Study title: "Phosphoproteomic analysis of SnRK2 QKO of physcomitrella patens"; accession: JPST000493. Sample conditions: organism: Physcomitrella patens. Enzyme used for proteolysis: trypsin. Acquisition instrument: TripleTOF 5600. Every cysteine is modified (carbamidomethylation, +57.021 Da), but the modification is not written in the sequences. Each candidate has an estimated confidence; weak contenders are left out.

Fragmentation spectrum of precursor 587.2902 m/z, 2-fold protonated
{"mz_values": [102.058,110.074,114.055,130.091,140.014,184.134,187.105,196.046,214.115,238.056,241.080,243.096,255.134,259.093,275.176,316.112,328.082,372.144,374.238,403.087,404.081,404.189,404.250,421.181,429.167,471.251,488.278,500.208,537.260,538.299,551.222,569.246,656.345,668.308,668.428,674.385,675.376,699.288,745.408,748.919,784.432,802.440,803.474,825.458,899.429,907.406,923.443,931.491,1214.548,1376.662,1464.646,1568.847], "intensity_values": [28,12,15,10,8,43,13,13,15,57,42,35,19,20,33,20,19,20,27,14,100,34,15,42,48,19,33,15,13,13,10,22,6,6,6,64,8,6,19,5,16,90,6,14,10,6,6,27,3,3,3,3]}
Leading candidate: [Acetyl]-AEEGASVNVGAK (confidence 99%)
PTMs: acetylation on the N-terminus
Chemical formula: C48H80N14O20
Theoretical neutral mass: 1172.5673 Da
Precursor error: -1.3 ppm
Explained intensity: 48%
Cleavages seen: 8 of 11
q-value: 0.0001
Stretches of unproven order: S6-V7, G10-K12
Matched peaks: 114.055 [b1+], 241.080 [int. EE-H2O], 243.096 [b2+], 259.093 [int. EE], 275.176 [y3+], 316.112 [int. EEG], 372.144 [b3+], 374.238 [y4+], 429.167 [b4+], 471.251 [y5-NH3+], 488.278 [y5+], 500.208 [b5+], 674.385 [y7+], 745.408 [y8+], 784.432 [y9-H2O+], 802.440 [y9+], 931.491 [y10+]